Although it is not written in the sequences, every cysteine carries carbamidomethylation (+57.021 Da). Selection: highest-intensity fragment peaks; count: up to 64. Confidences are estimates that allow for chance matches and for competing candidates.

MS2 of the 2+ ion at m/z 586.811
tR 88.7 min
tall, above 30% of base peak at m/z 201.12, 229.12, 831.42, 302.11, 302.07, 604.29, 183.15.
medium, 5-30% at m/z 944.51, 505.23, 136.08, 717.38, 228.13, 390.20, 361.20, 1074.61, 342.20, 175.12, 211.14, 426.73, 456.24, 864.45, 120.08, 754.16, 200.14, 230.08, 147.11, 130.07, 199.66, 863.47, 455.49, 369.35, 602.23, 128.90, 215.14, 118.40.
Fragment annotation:
147.11: y1+ +K
390.20: y3+ +NE
505.23: y4+ +D
604.29: y5+ +V
717.38: y6+ +L
831.42: y7+ +N
944.51: y8+ +L
229.12: b2+ +DL
342.20: b3+ +L
456.24: b4+ +N
201.12: a2+
200.14: int(LN-CO)
228.13: int(LN)
Call: DLLNLVDNEK (prob. 0.99)
PTMs: none; Intensity explained: 58%; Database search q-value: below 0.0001; Organism: Liquorilactobacillus hordei; Measured neutral mass: 1171.607 Da

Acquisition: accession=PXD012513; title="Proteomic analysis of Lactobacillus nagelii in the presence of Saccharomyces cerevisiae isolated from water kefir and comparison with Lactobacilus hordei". The sample: organism: Liquorilactobacillus hordei; strain: TMW 1.1822; material: whole culture cells; treatment: none (single culture); time: 10 hour; medium: water kefir medium. The digesting enzyme was trypsin. Instrument: Q Exactive HF; fragmentation: HCD.